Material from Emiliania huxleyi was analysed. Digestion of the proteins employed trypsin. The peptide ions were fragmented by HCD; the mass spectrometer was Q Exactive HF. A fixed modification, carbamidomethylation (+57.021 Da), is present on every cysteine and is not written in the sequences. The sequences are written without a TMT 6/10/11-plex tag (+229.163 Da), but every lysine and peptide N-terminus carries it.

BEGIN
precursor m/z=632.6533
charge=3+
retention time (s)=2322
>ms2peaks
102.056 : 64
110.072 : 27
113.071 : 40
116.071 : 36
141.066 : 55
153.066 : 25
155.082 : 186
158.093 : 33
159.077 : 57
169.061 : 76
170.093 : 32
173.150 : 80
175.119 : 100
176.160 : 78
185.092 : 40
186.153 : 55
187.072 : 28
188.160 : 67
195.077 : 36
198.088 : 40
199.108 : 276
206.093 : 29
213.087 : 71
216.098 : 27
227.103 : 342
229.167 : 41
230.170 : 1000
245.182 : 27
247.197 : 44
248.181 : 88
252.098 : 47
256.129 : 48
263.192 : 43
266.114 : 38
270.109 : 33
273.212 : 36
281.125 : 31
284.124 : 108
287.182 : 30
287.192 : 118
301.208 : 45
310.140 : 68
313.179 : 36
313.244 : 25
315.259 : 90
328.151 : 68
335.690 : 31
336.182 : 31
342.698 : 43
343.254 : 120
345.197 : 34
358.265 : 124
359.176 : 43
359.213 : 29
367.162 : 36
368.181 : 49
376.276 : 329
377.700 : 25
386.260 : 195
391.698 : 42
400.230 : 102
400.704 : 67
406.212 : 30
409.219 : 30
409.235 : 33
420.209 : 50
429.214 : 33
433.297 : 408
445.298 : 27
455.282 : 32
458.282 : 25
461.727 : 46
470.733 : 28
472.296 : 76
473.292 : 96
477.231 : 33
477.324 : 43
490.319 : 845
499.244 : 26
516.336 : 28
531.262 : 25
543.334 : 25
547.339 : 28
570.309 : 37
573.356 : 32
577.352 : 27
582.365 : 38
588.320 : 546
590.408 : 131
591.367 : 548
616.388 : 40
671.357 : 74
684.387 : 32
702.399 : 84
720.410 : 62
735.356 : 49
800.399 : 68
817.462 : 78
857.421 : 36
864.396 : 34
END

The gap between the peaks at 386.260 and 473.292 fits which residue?
The match is serine (S): gap 87.032, residue mass 87.032.

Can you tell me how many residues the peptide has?
A total of 15 residues.

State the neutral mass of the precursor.
Neutral mass = 3 × (m/z − 1.00728) = 1894.938 Da.

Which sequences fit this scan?
GVSDM(+15.99)EGTGPETGGK [99%]

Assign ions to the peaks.
mz,ion
102.056,immonium E
141.066,GT-H2O internal
155.082,GP internal
159.077,GT internal
169.061,EG-H2O internal
187.072,EG internal
198.088,GTG-H2O internal
199.108,PE-CO internal
216.098,GTG internal
227.103,PE internal
230.170,whole tag
256.129,TGP internal
266.114,GPE-H2O internal
284.124,GPE internal
287.182,y4-H2O^2
287.192,b1
310.140,PET-H2O internal
328.151,PET internal
358.265,a2
376.276,y1
386.260,b2
400.230,y6-H2O^2
409.235,y6^2
433.297,y2
445.298,a3
455.282,b3-H2O
473.292,b3
490.319,y3
570.309,b4-H2O
573.356,y4-H2O
588.320,b4
591.367,y4
671.357,b5-CH4SO
702.399,y5-H2O
720.410,y5
735.356,b5
800.399,b6-CH4SO
817.462,y6
857.421,b7-CH4SO
864.396,b6

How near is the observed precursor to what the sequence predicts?
The calculated m/z comes out at 632.6522, for an error of +1.7 ppm.